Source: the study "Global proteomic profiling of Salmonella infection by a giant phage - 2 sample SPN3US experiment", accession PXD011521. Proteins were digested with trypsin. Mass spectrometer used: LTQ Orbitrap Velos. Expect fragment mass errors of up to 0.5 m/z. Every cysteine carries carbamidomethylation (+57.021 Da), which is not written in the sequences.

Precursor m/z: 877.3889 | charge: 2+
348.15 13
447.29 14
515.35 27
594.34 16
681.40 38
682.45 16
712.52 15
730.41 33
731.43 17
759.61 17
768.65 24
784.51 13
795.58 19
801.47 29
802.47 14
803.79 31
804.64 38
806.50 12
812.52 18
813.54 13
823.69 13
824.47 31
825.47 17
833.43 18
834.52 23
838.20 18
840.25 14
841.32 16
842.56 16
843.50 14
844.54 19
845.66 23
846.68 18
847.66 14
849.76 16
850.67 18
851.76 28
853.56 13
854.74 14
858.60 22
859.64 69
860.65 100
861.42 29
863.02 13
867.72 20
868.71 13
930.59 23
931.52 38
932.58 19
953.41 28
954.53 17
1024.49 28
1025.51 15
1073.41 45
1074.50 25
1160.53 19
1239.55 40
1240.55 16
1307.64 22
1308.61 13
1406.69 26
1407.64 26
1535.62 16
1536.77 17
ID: SQDLASQAEE(+14.02)SFVEAE (strong, 90%)
Monoisotopic mass: 1752.7690 Da | Explained intensity: 45% | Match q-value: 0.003 | Order taken from the database: S1-A5, S6-Q7, A15-E16
What each peak is: y3+ = 348.15; y4+ = 447.29; b5+ = 515.35; y5+ = 594.34; y6+ = 681.40; y6+ M+1 = 682.45; b7+ = 730.41; b7+ M+1 = 731.43; b8-NH3+ = 784.51; b8+ = 801.47; b8+ M+1 = 802.47; y7+ = 824.47; y7+ M+1 = 825.47; b9+ = 930.59; y8+ = 953.41; y8+ M+1 = 954.53; y9+ = 1024.49; y9+ M+1 = 1025.51; b10+ = 1073.41; b10+ M+1 = 1074.50; b11+ = 1160.53; y11+ = 1239.55; y11+ M+1 = 1240.55; b12+ = 1307.64; b12+ M+1 = 1308.61; b13+ = 1406.69; b13+ M+1 = 1407.64; b14+ = 1535.62; b14+ M+1 = 1536.77